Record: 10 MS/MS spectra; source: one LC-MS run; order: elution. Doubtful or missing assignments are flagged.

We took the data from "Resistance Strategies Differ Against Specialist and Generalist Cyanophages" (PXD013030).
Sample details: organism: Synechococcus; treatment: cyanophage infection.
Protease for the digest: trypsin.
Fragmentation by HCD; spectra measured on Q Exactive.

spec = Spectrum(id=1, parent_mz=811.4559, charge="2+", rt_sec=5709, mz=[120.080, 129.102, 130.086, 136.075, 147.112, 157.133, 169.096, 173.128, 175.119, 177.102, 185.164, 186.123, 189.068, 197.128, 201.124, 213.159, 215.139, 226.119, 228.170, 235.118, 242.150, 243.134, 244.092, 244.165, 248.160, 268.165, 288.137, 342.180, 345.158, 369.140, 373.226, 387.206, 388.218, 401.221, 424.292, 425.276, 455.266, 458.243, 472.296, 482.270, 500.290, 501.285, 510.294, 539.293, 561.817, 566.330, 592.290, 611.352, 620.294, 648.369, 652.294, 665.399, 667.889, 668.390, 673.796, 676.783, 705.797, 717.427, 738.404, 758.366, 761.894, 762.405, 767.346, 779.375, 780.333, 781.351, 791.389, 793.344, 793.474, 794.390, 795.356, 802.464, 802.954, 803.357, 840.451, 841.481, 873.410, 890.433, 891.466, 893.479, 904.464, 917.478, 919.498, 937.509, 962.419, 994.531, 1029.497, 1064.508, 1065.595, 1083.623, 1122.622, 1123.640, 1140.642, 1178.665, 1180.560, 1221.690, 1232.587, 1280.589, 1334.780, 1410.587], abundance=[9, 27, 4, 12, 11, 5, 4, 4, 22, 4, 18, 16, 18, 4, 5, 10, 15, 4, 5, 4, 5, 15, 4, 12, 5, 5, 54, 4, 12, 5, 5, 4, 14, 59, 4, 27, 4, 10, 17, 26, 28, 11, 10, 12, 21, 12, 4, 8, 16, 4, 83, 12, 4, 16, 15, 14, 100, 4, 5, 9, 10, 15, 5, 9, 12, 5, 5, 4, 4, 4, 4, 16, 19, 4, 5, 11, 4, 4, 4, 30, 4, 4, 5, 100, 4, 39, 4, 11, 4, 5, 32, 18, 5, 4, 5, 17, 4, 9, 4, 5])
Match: GMVLVK(+57.02)PGSITPHTK [more likely than not]
What each peak is: 129.10 is y1-18, 130.09 is y1-17, 147.11 is y1, 189.07 is b2, 248.16 is y2, 288.14 is b3, 373.23 is a4, 401.22 is b4, 472.30 is a5, 482.27 is y4, 500.29 is b5, 561.82 is y10^2, 611.35 is y11^2, 667.89 is y12^2, 717.43 is y13^2, 738.40 is b14^2, 840.45 is y8, 919.50 is y9-18, 937.51 is y9, 1122.62 is y10, 1140.64 is b11, 1221.69 is y11, 1334.78 is y12

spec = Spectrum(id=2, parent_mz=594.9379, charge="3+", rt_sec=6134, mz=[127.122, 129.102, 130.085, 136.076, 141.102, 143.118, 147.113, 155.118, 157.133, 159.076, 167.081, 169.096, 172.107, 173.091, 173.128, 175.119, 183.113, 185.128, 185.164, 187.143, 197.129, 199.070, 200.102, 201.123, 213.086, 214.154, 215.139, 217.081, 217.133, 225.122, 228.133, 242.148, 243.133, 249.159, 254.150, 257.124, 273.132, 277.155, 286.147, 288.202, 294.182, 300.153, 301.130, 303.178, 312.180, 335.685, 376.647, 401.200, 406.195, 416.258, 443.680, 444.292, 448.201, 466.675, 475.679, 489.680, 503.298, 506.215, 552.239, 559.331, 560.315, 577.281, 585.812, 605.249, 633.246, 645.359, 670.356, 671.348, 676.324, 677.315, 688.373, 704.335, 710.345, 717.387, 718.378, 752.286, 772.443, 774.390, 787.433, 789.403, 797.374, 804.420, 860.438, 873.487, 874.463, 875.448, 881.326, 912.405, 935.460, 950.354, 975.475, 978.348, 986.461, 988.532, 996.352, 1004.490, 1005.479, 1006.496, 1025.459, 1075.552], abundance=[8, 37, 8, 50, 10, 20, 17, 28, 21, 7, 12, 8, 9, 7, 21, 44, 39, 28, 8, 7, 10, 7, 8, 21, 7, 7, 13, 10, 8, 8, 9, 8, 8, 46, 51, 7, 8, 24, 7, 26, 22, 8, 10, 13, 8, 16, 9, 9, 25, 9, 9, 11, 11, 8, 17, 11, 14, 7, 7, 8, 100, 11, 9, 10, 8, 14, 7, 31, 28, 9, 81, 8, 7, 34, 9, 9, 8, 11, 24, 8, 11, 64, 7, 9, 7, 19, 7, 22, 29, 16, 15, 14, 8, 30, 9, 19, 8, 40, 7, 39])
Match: FPSASDM(+15.99)ES(+27.99)VQGSIQR [about even]; or FPSAS(+27.99)DM(+15.99)ESVQGSIQR [less likely]; or FPS(+27.99)ASDM(+15.99)ESVQGSIQR [less likely]; or (+27.99)-FPSASDM(+15.99)ESVQGSIQR [less likely]
What each peak is (first sequence): 175.12 is y1, 217.13 is a2, 286.15 is y2-17, 303.18 is y2, 335.69 is y6-18^2, 416.26 is y3, 503.30 is y4, 560.32 is y5, 605.25 is b6, 670.36 is y6-18, 671.35 is y6-17, 688.37 is y6, 752.29 is b7, 787.43 is y7, 881.33 is b8, 978.35 is b9-18, 996.35 is b9

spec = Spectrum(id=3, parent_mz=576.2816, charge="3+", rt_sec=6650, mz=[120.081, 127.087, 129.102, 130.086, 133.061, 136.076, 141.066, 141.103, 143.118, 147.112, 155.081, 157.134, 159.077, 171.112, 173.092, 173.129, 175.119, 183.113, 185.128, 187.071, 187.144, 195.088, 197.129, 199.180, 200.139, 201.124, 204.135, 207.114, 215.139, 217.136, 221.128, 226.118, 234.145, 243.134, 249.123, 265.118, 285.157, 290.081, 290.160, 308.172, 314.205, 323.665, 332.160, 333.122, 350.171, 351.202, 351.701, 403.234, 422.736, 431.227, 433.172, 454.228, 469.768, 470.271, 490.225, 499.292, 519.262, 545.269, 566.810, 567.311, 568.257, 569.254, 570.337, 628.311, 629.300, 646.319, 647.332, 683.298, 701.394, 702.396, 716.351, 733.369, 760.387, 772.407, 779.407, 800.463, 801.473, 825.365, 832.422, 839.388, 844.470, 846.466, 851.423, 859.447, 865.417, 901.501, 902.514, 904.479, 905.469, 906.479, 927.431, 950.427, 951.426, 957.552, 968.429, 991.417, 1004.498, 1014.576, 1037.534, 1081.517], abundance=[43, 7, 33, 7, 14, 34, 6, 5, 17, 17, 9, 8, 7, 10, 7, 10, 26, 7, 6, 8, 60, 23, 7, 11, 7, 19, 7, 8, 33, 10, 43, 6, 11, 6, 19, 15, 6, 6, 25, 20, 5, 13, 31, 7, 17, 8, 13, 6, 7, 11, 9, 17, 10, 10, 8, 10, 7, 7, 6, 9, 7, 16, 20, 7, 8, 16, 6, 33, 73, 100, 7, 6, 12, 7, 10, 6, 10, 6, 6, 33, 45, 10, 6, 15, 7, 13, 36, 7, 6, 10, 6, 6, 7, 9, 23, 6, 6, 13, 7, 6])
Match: TLVANM(+15.99)IEGVNN(+0.98)GYSK [almost certain]
Modifications: oxidation on M6 and deamidation on N12
Explained intensity: 27%
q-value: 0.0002
What each peak is: 129.10 is y1-18, 130.09 is y1-17, 136.08 is imm. Y, 147.11 is y1, 187.14 is a2, 197.13 is b2-18, 215.14 is b2, 234.15 is y2, 285.16 is int VAN, 314.21 is b3, 333.12 is int ANM(+15.99), 454.23 is y4, 499.29 is b5, 569.25 is y5, 628.31 is b6-18, 629.30 is b6-17, 646.32 is b6, 683.30 is y6, 839.39 is y8, 950.43 is y9-18, 951.43 is y9-18 iso1, 968.43 is y9, 1081.52 is y10

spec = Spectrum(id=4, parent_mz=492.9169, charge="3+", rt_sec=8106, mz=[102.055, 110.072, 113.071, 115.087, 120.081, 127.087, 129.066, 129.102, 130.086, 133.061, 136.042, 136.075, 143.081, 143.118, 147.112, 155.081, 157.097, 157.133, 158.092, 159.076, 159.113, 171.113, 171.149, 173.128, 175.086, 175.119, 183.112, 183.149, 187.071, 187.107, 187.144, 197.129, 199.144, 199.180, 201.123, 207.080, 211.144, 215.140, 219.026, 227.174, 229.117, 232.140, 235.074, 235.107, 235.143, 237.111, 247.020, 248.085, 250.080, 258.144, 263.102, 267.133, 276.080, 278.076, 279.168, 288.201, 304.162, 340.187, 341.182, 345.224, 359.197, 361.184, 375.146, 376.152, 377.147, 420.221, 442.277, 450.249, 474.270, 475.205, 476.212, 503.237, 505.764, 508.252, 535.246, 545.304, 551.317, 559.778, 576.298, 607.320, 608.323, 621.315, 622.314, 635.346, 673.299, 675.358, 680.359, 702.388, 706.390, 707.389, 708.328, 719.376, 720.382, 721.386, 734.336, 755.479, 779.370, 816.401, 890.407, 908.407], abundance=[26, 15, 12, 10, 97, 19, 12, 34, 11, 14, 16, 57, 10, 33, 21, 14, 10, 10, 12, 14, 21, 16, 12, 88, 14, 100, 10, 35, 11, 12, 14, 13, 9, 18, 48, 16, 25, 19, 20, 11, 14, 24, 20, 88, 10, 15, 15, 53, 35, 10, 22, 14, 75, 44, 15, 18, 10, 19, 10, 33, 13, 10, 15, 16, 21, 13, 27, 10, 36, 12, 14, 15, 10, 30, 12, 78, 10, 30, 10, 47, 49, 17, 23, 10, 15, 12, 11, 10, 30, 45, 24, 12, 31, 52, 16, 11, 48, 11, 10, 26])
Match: SLGTPLEAM(+31.99)AEAVR [highly likely]
Modifications: dioxidation on M9
Explained intensity: 27%
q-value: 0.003
What each peak is: 102.06 is imm. E, 158.09 is y1-17, 173.13 is a2, 175.12 is y1, 183.11 is b2-18, 201.12 is b2, 258.14 is b3, 340.19 is int PLE, 341.18 is b4-18, 345.22 is y3, 359.20 is b4, 474.27 is y4, 545.30 is y5, 551.32 is b6-18, 559.78 is y10^2, 680.36 is b7-18, 708.33 is y6, 779.37 is y7, 890.41 is y8-18, 908.41 is y8

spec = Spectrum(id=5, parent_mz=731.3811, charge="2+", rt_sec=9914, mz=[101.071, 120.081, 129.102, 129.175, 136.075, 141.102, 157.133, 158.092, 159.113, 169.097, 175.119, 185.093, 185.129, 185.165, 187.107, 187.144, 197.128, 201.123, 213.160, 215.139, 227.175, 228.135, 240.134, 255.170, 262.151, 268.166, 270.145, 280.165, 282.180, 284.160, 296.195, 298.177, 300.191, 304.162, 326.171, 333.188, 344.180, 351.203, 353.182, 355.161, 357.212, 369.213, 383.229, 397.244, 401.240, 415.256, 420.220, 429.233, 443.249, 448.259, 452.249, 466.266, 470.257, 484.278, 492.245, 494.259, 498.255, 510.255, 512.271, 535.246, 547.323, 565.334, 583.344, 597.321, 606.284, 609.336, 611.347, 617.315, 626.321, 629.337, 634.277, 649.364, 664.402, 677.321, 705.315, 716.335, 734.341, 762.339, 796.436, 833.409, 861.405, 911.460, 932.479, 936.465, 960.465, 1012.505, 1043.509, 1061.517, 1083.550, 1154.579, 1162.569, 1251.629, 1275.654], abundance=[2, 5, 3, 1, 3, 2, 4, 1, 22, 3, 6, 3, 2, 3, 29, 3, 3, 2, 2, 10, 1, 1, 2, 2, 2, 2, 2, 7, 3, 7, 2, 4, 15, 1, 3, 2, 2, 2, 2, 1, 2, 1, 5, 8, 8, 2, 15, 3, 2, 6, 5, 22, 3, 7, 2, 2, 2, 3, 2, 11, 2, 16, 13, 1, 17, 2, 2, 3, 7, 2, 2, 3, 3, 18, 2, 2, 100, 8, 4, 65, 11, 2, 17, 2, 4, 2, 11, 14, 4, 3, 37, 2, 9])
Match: SVITT(+27.99)VVGAADSASR [highly likely]
Modifications: formylation on T5
Explained intensity: 66%
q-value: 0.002
What each peak is: 158.09 is y1-17, 159.11 is a2, 169.10 is b2-18, 175.12 is y1, 185.17 is int VI-28, 187.11 is b2, 187.14 is int IT-28, 197.13 is int IT-18, 213.16 is int VI, 215.14 is int IT, 228.14 is int VGA, 262.15 is y2, 282.18 is b3-18, 300.19 is b3, 326.17 is int ITT(+27.99)-18, 333.19 is y3, 344.18 is int ITT(+27.99), 383.23 is b4-18, 401.24 is b4, 420.22 is y4, 429.23 is int TT(+27.99)VV, 443.25 is int VITT(+27.99), 512.27 is b5-18, 535.25 is y5, 606.28 is y6, 677.32 is y7, 716.34 is y8-18, 734.34 is y8, 833.41 is y9, 932.48 is y10, 1043.51 is y11-18, 1061.52 is y11, 1162.57 is y12, 1275.65 is y13

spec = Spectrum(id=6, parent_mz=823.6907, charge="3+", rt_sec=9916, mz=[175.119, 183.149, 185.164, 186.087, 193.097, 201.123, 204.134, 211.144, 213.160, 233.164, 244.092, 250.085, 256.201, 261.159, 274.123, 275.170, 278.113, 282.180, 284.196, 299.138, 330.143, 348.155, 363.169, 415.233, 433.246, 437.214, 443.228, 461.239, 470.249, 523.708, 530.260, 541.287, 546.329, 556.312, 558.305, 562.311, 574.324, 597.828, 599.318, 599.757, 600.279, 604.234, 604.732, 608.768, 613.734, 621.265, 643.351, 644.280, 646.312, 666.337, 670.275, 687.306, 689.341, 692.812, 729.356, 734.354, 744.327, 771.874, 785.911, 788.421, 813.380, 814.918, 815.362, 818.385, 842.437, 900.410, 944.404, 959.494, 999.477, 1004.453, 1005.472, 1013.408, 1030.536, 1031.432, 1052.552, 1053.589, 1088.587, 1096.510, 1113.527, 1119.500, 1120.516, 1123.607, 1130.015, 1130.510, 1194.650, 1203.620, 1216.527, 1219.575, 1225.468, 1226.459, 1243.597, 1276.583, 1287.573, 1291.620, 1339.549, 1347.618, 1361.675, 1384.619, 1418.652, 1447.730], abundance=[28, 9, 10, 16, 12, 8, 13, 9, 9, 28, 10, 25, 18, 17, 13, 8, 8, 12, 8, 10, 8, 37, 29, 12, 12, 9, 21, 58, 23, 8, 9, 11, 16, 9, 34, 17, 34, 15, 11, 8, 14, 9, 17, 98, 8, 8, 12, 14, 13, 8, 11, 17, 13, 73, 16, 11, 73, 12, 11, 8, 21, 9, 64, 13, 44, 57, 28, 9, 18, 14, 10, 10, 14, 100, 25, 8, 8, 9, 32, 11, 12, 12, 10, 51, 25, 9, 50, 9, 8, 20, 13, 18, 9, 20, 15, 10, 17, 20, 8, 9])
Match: KM(+15.99)ETTQ(+0.98)GDC(+57.02)SALVSEAGSYFDR [more likely than not]
What each peak is: 175.12 is y1, 284.20 is int ALV, 437.21 is y3, 600.28 is y4, 604.73 is b11-18^2, 613.73 is b11^2, 670.28 is b12^2, 687.31 is y5, 692.81 is y13-17^2, 744.33 is y6, 815.36 is y7, 944.40 is y8, 1031.43 is y9, 1130.51 is y10, 1226.46 is b11, 1243.60 is y11, 1339.55 is b12, 1384.62 is y13-17

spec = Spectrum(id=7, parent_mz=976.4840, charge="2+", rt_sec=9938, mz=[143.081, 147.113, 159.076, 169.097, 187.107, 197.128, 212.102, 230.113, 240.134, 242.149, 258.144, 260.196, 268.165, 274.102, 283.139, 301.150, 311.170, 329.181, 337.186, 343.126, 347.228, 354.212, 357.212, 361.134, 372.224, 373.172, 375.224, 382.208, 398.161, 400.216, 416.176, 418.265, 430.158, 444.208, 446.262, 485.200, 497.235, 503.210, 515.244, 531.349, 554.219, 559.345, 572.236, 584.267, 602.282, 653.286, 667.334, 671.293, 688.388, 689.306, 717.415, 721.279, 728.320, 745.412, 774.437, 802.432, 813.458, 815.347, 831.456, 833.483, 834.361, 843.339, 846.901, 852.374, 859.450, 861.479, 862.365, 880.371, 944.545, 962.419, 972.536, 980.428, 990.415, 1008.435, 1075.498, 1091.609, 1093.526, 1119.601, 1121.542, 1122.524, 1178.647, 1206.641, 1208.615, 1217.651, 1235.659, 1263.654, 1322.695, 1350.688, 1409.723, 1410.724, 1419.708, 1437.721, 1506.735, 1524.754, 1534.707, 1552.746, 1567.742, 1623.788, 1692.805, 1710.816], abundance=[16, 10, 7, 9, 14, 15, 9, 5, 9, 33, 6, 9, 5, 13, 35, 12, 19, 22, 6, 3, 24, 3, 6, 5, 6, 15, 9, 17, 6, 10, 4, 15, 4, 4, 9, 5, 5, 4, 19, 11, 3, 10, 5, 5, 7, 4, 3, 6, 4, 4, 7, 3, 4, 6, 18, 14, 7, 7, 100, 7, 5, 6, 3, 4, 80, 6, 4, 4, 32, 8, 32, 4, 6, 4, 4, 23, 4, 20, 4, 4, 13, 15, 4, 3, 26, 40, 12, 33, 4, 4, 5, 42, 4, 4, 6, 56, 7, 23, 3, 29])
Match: AAVSADSSGSFIGGGELAS(+27.99)LK [more likely than not]
What each peak is: 143.08 is b2, 147.11 is y1, 159.08 is int SA, 169.10 is int VS-18, 187.11 is int VS, 240.13 is int AVS-18, 242.15 is b3, 258.14 is int AVS, 260.20 is y2, 274.10 is int SAD, 311.17 is b4-18, 329.18 is b4, 357.21 is y3-18, 361.13 is int SADS, 372.22 is a5, 373.17 is int VSAD, 375.22 is y3, 382.21 is b5-18, 400.22 is b5, 446.26 is y4, 497.24 is b6-18, 515.24 is b6, 559.35 is y5, 584.27 is b7-18, 602.28 is b7, 667.33 is y14-17^2, 671.29 is b8-18, 688.39 is y6, 689.31 is b8, 728.32 is b9-18, 745.41 is y7, 802.43 is y8, 815.35 is b10-18, 846.90 is y18-18^2, 859.45 is y9, 962.42 is b11-18, 972.54 is y10, 980.43 is b11, 1075.50 is b12-18, 1093.53 is b12, 1119.60 is y11, 1206.64 is y12, 1263.65 is y13, 1350.69 is y14, 1419.71 is y15-18, 1437.72 is y15, 1552.75 is y16, 1623.79 is y17, 1692.81 is y18-18, 1710.82 is y18

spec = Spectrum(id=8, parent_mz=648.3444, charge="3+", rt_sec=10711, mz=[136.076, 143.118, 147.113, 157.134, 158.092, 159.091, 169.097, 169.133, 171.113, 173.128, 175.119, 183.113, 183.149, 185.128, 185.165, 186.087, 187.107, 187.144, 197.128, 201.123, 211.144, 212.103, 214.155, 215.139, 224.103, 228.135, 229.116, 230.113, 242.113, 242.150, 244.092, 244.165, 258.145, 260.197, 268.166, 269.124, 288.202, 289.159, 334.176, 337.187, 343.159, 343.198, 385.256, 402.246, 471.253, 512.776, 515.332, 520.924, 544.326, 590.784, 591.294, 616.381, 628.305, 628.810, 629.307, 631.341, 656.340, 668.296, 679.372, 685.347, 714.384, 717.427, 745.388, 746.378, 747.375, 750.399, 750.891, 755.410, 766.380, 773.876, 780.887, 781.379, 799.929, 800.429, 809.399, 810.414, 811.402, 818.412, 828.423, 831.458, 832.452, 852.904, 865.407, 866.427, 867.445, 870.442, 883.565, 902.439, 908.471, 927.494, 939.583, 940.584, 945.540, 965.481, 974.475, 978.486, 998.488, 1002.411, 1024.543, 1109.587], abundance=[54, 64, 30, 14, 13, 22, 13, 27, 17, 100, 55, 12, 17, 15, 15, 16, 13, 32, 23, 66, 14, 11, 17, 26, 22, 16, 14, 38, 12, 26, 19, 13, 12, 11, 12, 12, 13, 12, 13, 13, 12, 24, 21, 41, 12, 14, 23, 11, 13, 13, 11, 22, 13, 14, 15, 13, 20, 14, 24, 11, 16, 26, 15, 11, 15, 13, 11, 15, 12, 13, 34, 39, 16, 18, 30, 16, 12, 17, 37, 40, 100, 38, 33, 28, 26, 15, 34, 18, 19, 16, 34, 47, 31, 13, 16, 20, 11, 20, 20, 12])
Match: TQLQGQVDQLS(+27.99)TTIINR [highly likely]
Modifications: formylation on S11
Explained intensity: 21%
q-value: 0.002
What each peak is: 158.09 is y1-17, 175.12 is y1, 212.10 is b2-18, 230.11 is b2, 289.16 is y2, 343.16 is int QVD, 343.20 is b3, 402.25 is y3, 471.25 is b4, 515.33 is y4, 616.38 is y5, 656.34 is b6, 717.43 is y6, 755.41 is b7, 832.45 is y7, 870.44 is b8, 945.54 is y8, 998.49 is b9

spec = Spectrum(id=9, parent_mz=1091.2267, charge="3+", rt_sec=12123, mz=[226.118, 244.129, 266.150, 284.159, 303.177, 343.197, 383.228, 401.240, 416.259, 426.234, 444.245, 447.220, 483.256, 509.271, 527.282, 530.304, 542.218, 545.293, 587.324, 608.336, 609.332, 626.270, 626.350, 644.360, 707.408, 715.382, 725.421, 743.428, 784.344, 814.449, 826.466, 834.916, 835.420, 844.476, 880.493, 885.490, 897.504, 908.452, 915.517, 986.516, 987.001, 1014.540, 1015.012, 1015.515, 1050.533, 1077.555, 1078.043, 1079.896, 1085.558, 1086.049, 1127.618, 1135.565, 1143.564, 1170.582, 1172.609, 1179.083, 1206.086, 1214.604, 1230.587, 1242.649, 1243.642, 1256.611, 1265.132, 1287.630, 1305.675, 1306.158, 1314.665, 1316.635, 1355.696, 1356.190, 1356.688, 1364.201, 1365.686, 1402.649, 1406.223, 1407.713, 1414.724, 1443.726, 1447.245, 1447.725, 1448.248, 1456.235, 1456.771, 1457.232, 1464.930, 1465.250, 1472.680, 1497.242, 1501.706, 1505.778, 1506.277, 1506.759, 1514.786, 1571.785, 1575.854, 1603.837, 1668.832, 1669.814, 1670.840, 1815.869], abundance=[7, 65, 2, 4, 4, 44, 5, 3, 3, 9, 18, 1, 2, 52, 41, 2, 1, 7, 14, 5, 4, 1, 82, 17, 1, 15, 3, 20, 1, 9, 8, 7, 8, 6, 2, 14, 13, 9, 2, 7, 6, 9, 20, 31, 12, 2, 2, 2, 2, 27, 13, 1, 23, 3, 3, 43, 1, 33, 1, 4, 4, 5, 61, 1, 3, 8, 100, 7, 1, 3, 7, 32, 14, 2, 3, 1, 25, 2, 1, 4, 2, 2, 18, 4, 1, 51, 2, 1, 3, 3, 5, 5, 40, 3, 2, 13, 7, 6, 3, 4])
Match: (+57.02)-SVVTTVVTAADAAGRFPSQNDLEAVQGNIQR [more likely than not]
What each peak is: 226.12 is b2-18, 244.13 is b2, 303.18 is y2, 343.20 is b3, 401.24 is int VVTT, 416.26 is y3, 426.23 is b4-18, 444.25 is b4, 527.28 is b5-18, 530.30 is y4, 542.22 is int PSQND, 545.29 is b5, 587.32 is y5, 626.35 is b6-18, 644.36 is b6, 715.38 is y6, 725.42 is b7-18, 743.43 is b7, 814.45 is y7, 826.47 is b8-18, 834.92 is y15^2, 835.42 is y15^2 iso1, 844.48 is b8, 885.49 is y8, 897.50 is b9-18, 908.45 is y16^2, 915.52 is b9, 986.52 is y17^2, 1014.54 is y9, 1015.01 is y18^2, 1015.52 is b20^2, 1050.53 is y19^2, 1085.56 is prec-17^3, 1086.05 is y20^2, 1127.62 is y10, 1143.56 is y21^2, 1170.58 is y22-17^2, 1172.61 is b12, 1179.08 is y22^2, 1206.09 is y23-17^2, 1214.60 is y23^2, 1242.65 is y11, 1243.64 is b13, 1256.61 is y24-17^2, 1265.13 is y24^2, 1306.16 is y25-17^2, 1314.67 is y25^2, 1355.70 is y26-17^2, 1356.19 is y26-17^2 iso1, 1356.69 is y12, 1364.20 is y26^2, 1406.22 is y27-17^2, 1414.72 is y27^2, 1456.24 is y28-18^2, 1456.77 is b15, 1465.25 is y28^2, 1505.78 is y29-18^2, 1506.28 is y29-17^2, 1514.79 is y29^2, 1571.79 is y14, 1575.85 is a16, 1603.84 is b16, 1668.83 is y15

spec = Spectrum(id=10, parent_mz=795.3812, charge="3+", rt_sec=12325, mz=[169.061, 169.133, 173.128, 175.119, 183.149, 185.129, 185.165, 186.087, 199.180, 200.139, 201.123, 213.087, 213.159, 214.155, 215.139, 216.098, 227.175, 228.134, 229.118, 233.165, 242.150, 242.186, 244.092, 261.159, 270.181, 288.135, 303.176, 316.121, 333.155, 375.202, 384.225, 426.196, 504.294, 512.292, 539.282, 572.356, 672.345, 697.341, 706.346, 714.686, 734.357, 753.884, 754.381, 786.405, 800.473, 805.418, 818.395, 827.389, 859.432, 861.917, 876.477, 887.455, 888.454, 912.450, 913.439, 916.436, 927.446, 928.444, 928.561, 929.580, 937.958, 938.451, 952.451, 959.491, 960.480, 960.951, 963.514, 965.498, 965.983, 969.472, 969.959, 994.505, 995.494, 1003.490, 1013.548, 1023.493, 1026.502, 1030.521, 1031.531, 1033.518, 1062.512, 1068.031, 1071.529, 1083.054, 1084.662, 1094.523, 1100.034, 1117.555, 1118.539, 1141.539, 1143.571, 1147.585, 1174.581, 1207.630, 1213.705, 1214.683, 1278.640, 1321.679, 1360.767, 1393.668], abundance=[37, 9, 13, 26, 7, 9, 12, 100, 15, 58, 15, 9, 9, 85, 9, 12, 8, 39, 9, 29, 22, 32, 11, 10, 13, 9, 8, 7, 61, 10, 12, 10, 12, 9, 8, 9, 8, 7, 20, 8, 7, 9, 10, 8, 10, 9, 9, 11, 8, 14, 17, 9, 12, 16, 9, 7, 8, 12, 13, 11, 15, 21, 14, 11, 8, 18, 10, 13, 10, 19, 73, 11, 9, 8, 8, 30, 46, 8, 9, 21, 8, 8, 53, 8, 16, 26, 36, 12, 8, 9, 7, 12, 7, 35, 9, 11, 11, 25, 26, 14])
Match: GQFIS(+27.99)TSEIDALAAM(+15.99)VSDSNKR [highly likely]
Modifications: formylation on S5 and oxidation on M15
Explained intensity: 40%
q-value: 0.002
What each peak is: 169.06 is b2-17, 175.12 is y1, 186.09 is b2, 333.16 is b3, 504.29 is y4, 697.34 is y13^2, 706.35 is y6, 753.88 is y14^2, 754.38 is y14^2 iso1, 786.41 is y15-64^2, 805.42 is y7, 818.40 is y15^2, 861.92 is y16^2, 888.45 is y8-64, 912.45 is y17^2, 937.96 is y18-64^2, 952.45 is y8, 959.49 is y9-64, 960.95 is y18-18^2, 969.96 is y18^2, 994.51 is y19-64^2, 1023.49 is y9, 1026.50 is y19^2, 1030.52 is y10-64, 1031.53 is y10-64 iso1, 1068.03 is y20-64^2, 1094.52 is y10, 1100.03 is y20^2, 1278.64 is y12, 1393.67 is y13